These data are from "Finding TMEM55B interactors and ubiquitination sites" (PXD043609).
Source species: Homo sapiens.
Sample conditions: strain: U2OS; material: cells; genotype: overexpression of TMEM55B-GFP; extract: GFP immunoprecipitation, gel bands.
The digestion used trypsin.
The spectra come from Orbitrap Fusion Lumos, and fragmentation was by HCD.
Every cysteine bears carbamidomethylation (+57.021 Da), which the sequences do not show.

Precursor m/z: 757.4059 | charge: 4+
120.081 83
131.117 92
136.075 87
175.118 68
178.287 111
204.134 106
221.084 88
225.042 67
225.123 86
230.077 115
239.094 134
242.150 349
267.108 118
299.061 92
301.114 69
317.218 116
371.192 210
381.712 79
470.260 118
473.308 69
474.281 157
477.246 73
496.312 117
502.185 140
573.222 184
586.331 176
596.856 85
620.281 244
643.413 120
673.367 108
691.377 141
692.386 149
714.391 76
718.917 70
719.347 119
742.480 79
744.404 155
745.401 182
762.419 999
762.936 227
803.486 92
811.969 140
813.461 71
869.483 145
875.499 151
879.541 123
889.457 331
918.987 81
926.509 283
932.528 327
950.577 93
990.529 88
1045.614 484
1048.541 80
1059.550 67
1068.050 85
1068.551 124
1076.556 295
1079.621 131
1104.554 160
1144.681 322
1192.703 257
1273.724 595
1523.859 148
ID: EHPITLAIGDGANDVSMILEAHVGIGVIGK
Reliability: 99%
Modified residues: none
Intensity explained: 51%
Bond coverage: 21 of 29
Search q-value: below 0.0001
From protein: Phospholipid-transporting ATPase IH (ATP11A, P98196)
Protein positions: 816-845
Protein's organism: Homo sapiens
Observed mass: 3025.594 Da
Order not shown by the fragments: E1-H2, P3-I4, T5-L6, G11-A12, M17-I18, G24-I25, G26-V27, G29-K30
Ion assignments: 762.42 b7; 242.15 int AIG; 932.53 b9; 1076.56 y22++; 926.51 y18++; 1192.70 y12; 744.40 b7-H2O; 875.50 b8; 1523.86 y15; 869.48 y17++; 691.38 b6; 811.97 y16++; 1079.62 y11; 1068.55 y22-NH3++ isotope; 879.54 y9; 643.41 y7; 267.11 b2; 496.31 int PITLA; 317.22 y3; 230.08 int ND; 673.37 b6-H2O; 204.13 y2; 950.58 y10; 990.53 y20++; 596.86 y12++; 1068.05 y22-NH3++; 381.71 b7++; 742.48 y8; 477.25 b4; 718.92 y14++; 473.31 y5; 301.11 int AND